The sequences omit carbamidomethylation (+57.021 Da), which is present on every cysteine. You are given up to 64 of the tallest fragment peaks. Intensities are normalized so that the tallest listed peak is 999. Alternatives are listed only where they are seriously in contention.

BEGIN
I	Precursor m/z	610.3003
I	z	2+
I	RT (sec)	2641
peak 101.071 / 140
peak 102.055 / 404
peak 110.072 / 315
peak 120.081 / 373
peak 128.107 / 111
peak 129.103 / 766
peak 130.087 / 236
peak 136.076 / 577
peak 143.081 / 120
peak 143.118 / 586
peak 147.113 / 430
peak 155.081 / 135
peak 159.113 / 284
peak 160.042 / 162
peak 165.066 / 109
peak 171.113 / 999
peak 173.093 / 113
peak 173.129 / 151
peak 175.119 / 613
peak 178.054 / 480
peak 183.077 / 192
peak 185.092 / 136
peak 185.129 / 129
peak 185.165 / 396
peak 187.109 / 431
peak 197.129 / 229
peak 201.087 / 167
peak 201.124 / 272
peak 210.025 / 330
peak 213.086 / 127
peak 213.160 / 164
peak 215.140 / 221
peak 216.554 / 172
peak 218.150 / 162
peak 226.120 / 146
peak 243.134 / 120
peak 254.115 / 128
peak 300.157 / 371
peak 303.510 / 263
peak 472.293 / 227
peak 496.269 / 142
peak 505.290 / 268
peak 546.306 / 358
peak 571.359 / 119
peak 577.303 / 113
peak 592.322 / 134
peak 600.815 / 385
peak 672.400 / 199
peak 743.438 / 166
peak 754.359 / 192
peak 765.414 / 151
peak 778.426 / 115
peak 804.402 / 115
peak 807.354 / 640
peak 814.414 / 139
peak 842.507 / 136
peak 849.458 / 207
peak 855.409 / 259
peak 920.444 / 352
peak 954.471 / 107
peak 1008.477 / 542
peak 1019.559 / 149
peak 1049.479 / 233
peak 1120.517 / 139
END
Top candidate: VAELDDDLMAK
Estimated probability: 0.99
Next best: n/a
Modified residues: none | Molecular formula: C51H86N12O20S | Error: +4.8 ppm | Matched intensity: 34% | Bond coverage: 7 of 10 | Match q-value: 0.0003 | Protein: Elongation factor G (fusA, A0ABT6T972) | Stretches of unproven order: D7-M9
Identified fragments: b2 at 171.113; y1-H2O at 129.103; y7 at 807.354; a2 at 143.118; y1 at 147.113; imm. E at 102.055; b3 at 300.157; y8 at 920.444; y2-NH3 at 201.124; y1-NH3 at 130.087; y9 at 1049.479; y2 at 218.150; y10 at 1120.517; y5 at 577.303

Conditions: Sample species: Cohnella sp. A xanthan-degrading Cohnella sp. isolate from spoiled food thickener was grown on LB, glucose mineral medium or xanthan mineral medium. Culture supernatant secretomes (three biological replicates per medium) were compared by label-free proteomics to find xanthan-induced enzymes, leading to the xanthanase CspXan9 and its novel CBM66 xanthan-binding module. Experimental condition: strain: 56 VKM B-36720; genome: JAZDQE000000000; material: culture supernatant (secretome); extract: in-gel tryptic digest. The peptides result from digestion with trypsin. Instrument = Q Exactive HF; fragmentation = HCD.